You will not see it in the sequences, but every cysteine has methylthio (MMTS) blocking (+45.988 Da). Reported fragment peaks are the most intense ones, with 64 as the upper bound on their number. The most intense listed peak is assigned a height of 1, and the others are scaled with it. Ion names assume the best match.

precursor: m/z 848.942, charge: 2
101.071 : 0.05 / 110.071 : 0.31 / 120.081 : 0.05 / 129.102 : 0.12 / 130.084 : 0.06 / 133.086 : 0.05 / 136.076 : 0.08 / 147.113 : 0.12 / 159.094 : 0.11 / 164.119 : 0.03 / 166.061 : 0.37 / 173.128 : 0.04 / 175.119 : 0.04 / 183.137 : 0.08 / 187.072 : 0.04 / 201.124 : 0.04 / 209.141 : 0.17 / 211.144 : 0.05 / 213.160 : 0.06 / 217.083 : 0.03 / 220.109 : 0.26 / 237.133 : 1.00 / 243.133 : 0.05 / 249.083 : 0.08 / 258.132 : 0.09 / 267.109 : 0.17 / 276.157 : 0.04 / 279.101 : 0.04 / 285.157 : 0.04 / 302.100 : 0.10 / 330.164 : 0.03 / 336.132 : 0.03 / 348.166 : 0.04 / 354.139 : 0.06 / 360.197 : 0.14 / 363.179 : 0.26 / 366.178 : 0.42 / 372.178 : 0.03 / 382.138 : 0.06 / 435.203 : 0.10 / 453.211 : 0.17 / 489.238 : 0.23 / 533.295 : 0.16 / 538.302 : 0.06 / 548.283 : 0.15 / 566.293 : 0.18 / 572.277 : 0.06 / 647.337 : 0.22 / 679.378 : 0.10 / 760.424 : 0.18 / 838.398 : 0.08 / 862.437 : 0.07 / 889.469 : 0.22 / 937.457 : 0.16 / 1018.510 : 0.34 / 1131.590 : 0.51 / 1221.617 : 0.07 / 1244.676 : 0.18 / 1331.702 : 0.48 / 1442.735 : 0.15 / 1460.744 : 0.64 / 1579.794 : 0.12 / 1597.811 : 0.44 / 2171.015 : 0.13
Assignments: 147.11 = y1 +K, 276.16 = y2 +E, 533.30 = y5 +GLS, 647.34 = y6 +N, 760.42 = y7 +I, 889.47 = y8 +E, 1018.51 = y9 +E, 1131.59 = y10 +L, 1244.68 = y11 +I, 1331.70 = y12 +S, 1460.74 = y13 +E, 1597.81 = y14 +H, 237.13 = b2 +VH, 366.18 = b3 +E, 453.21 = b4 +S, 566.29 = b5 +I, 679.38 = b6 +L, 937.46 = b8 +EE, 1221.62 = b11 +ING, 129.10 = y1-H2O, 1442.74 = y13-H2O, 1579.79 = y14-H2O, 348.17 = b3-H2O, 435.20 = b4-H2O, 548.28 = b5-H2O, 209.14 = a2, 538.30 = a5, 173.13 = internal SI-CO, 201.12 = internal SI, 217.08 = internal ES, 243.13 = internal LE, 267.11 = internal HE, 285.16 = internal ING, 330.16 = internal ESI, 336.13 = internal HES-H2O, 354.14 = internal HES, 372.18 = internal LEE, 110.07 = imm(H)
Ranked matches:
1. VHESILEEINGLSEK | 99%
Modifications: none; Chemical formula: C73H121N19O27; Theoretical neutral mass: 1695.8679 Da; Share of listed intensity explained: 74%; Bond coverage: 13 of 14; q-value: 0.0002; Neutral mass: 1695.869 Da

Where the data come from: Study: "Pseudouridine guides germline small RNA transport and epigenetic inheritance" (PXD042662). Sample source (organism): Arabidopsis thaliana. Experimental condition: extract: anti-GFP immunoprecipitation. Digested with trypsin. Acquired on Orbitrap Exploris 480.